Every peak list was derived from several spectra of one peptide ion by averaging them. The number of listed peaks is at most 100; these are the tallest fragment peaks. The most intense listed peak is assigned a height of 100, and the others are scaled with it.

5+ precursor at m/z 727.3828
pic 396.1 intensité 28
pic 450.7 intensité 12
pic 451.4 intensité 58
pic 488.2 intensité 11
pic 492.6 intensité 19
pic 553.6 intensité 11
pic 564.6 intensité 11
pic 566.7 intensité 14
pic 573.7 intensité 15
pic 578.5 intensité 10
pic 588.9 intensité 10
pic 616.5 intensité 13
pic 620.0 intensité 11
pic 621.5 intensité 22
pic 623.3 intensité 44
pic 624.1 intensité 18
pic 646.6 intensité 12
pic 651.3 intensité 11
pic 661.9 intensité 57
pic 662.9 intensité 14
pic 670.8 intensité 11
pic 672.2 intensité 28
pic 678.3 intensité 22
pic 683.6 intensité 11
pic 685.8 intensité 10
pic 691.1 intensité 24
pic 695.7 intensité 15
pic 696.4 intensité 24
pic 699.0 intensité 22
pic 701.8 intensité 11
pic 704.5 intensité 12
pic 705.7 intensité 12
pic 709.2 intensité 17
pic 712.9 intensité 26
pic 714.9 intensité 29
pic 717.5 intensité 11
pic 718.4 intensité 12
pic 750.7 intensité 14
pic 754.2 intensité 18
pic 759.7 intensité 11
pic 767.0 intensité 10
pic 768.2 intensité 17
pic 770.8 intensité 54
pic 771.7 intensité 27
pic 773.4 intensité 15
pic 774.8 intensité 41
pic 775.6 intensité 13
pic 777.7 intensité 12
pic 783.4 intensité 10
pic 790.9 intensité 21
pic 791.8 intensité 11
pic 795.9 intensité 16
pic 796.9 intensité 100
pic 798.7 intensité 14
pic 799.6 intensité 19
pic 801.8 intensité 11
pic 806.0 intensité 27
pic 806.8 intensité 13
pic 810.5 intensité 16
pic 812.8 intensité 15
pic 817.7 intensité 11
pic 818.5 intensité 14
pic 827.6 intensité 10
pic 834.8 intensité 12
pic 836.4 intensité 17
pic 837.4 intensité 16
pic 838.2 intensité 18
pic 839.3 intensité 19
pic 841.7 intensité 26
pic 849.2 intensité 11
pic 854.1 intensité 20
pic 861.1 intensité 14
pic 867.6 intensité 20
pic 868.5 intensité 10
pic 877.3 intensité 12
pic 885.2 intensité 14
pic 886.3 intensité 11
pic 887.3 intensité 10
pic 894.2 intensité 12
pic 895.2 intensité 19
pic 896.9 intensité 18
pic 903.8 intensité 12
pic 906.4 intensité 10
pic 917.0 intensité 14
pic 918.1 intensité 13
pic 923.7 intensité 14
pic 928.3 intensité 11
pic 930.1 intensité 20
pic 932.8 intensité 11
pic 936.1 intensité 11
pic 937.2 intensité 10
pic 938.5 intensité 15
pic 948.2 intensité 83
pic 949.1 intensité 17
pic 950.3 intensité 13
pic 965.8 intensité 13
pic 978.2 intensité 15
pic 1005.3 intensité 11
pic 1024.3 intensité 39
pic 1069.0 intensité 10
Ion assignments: {"y1": 451.4, "y3": 621.5, "y9^2+": 623.3, "y14^2+": 885.2, "y24^3+": 948.2, "y26^3+": 1024.3, "b4": 678.3, "b10^2+": 661.9, "b14^2+": 867.6}
Best match: (itraq8)-ATSNIC(cam)TAQALLANMAAM(ox)YAVYHGPAGLK(itraq8) 0.65 / (itraq8)-ATSNIC(cam)TAQALLANM(ox)AAMYAVYHGPAGLK(itraq8) 0.35
Organism: Arabidopsis thaliana

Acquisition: The material is from Arabidopsis thaliana. Fragmentation mode: CID. Fragment tolerance: 0.5 m/z.